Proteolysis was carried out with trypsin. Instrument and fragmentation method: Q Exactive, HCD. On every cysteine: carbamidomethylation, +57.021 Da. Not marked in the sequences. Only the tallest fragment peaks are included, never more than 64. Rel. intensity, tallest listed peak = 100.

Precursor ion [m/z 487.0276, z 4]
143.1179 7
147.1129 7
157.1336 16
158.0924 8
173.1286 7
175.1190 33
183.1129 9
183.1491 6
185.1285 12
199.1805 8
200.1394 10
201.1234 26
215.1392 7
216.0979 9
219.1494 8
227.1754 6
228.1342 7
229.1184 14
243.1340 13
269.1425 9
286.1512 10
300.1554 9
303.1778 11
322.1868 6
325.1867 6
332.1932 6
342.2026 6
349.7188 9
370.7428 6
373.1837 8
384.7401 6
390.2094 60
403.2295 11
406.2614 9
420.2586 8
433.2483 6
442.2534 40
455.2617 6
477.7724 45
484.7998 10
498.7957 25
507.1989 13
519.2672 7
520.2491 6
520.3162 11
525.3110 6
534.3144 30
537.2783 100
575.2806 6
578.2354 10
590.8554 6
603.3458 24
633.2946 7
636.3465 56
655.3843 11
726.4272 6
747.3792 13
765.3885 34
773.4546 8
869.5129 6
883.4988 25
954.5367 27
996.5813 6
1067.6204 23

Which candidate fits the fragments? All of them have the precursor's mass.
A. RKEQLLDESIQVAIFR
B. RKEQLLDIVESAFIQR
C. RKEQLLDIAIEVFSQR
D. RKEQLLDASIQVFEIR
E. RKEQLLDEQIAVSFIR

It's C: RKEQLLDIAIEVFSQR. Compare the matched b and y ions: 6 for A, 8 for B, 16 for C, 8 for D and 5 for E.

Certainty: 0.99
Annotated peaks: 157.1336 -> int(IA-CO) | 158.0924 -> y1-NH3 | 175.1190 -> y1 | 185.1285 -> int(IA) | 199.1805 -> int(LL-CO) | 201.1234 -> int(LD-CO) | 215.1392 -> int(IE-CO) | 216.0979 -> int(SQ) | 227.1754 -> int(LL) | 229.1184 -> int(LD) | 243.1340 -> int(IE) | 269.1425 -> y4++ | 286.1512 -> y2-NH3 | 300.1554 -> int(DIA) | 303.1778 -> y2 | 342.2026 -> int(LLD) | 373.1837 -> y3-NH3 | 384.7401 -> b6++ | 390.2094 -> y3 | 433.2483 -> b7-H2O++ | 442.2534 -> b7++ | 498.7957 -> b8++ | 519.2672 -> y4-H2O | 520.2491 -> y4-NH3 | 525.3110 -> b9-H2O++ | 534.3144 -> b9++ | 537.2783 -> y4 | 590.8554 -> b10++ | 636.3465 -> y5 | 655.3843 -> b5 | 747.3792 -> y6-H2O | 765.3885 -> y6 | 883.4988 -> b7 | 996.5813 -> b8 | 1067.6204 -> b9